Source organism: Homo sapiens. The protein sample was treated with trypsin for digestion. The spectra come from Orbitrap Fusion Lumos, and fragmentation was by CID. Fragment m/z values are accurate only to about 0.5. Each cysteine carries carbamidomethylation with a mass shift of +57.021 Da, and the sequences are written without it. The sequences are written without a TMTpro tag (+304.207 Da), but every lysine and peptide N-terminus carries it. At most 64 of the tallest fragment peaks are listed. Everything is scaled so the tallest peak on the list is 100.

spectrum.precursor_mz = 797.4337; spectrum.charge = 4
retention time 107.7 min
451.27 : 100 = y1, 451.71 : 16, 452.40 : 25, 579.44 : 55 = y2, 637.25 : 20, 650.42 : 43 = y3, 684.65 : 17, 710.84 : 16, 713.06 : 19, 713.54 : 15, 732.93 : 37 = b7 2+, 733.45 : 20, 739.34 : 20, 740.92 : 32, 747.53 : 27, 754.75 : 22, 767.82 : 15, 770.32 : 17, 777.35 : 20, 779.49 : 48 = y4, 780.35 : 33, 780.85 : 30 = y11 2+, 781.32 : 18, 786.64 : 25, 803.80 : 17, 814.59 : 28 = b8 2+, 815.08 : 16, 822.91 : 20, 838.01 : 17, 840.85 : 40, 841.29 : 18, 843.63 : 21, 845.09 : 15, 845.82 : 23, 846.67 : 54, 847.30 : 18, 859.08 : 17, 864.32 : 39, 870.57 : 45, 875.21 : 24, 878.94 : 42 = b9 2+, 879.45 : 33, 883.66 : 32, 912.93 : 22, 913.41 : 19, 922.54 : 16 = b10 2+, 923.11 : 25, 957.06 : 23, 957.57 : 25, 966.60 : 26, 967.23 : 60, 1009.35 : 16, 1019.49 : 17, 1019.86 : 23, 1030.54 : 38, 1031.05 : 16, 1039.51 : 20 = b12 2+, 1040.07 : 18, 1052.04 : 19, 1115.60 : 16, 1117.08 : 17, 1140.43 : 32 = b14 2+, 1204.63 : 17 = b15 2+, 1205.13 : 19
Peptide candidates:
#1 KIVSWLEYESSFSNEEAQK: high
PTMs: only the fixed ones
Elemental formula: C126[13C]21H227N27[15N]6O44
Theoretical neutral mass: 3185.7066 Da
Error: -0.3 ppm
Bonds covered: 10 of 18
Species: Homo sapiens
Residues the ladder does not order: K1-E7, S11-F12, S13-N14